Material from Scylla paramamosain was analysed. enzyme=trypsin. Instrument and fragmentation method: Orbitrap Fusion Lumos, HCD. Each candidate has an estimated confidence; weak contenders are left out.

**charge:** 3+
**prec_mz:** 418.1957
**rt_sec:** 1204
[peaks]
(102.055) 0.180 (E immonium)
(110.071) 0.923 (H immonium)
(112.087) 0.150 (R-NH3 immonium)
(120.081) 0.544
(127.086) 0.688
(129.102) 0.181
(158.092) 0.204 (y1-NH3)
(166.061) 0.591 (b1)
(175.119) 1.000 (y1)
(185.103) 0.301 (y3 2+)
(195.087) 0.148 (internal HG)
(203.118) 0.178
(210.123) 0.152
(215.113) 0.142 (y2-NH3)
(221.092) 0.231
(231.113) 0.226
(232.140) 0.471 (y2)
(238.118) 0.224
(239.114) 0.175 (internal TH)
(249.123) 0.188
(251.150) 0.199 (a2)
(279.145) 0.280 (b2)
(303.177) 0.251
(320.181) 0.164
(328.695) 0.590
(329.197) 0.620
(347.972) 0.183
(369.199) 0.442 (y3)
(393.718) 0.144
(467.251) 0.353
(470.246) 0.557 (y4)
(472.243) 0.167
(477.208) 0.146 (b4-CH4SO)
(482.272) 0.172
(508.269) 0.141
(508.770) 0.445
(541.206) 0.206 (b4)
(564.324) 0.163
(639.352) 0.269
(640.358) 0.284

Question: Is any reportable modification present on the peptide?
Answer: Yes. To be listed: formylation on the N-terminus and oxidation on M3.

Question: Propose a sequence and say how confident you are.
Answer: (fo)-HLM(ox)DELTHGR [85%]